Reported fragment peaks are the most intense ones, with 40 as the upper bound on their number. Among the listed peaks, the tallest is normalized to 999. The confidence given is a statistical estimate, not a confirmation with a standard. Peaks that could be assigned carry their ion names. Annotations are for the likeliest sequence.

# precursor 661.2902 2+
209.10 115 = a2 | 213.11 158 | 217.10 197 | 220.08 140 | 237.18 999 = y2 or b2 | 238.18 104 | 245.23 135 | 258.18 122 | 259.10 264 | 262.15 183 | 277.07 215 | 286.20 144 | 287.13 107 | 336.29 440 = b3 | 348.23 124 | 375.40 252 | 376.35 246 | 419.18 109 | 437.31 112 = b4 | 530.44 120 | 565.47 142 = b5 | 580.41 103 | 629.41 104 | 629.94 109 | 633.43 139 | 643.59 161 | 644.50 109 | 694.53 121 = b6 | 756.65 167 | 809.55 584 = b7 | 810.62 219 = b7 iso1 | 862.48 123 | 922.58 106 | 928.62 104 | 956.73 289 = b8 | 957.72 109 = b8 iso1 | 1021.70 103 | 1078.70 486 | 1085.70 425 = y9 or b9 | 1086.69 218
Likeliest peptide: VHVTQEDFEM(ox)A
How sure: 99%
Next best: -
Formula: C56H84N14O21S
Calculated mass: 1320.5656 Da
Mass error: +0.2 ppm
Share of listed intensity explained: 43%
Cleavages seen: 6 of 10
Observed mass: 1320.566 Da

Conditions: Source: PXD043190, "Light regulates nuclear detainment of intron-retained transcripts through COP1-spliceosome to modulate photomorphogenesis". The biological source of the sample is Arabidopsis thaliana. The sample: genotype: DCS4 overexpression (Flag tag); treatment: immunoprecipitation bait DCS4 (Flag tag). The peptides come from proteins digested with trypsin. Instrument: Orbitrap Fusion; fragmentation: HCD. Low-resolution MS/MS; allow 0.5 m/z on fragment masses.